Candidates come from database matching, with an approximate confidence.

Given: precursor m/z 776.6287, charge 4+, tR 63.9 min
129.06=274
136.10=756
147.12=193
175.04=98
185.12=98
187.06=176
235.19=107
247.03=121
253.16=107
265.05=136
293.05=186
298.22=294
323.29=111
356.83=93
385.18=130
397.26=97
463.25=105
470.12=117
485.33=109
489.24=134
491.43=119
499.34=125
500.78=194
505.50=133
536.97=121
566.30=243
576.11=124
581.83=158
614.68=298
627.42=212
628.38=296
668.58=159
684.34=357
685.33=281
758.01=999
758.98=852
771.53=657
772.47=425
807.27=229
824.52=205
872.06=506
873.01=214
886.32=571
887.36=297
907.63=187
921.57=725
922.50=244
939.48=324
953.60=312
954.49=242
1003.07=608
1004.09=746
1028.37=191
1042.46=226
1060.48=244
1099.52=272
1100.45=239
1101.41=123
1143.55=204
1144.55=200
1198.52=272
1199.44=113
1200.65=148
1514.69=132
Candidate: AGQDTHTIGFAVYEVPDEFKGCQNVHLK
Confidence in the match: good, 90%
Other candidates: none
Mods: none
Chemical formula: C138H207N37O43S
Share of listed intensity explained: 33%
Backbone bonds with an ion: 8 of 27
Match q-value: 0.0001
Source protein: Calpain-1 catalytic subunit (capn11.L, Q6PAF2)
Protein positions: 425-452
Taxon: Xenopus laevis
Order not fixed by the main ion series: A1-I8, G9-F10, E14-V15, P16-V25, H26-L27
Identified fragments: b2 or y1-H2O at 129.06; Imm-Y at 136.10; y1 at 147.12; y3 at 397.26; y15^3+ at 581.83; y13^2+ at 758.01; y14^2+ or b8-NH3 at 807.27; b8 at 824.52; y15^2+ at 872.06; y16^2+ at 953.60; y17^2+ at 1003.07; b10 at 1028.37; b11 at 1099.52; b11 13C at 1100.45; b12 at 1198.52; b12 13C at 1199.44; y13 at 1514.69

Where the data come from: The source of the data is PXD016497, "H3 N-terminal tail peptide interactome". organism=Xenopus laevis. Experimental condition: material: egg extract; extract: biotinylated H3.3 N-terminal tail peptide pull-down, streptavidin beads. Digestion enzyme: trypsin. Mass spectrometer: Orbitrap Fusion. Fragmentation method: HCD. Expect fragment mass errors of up to 0.5 m/z.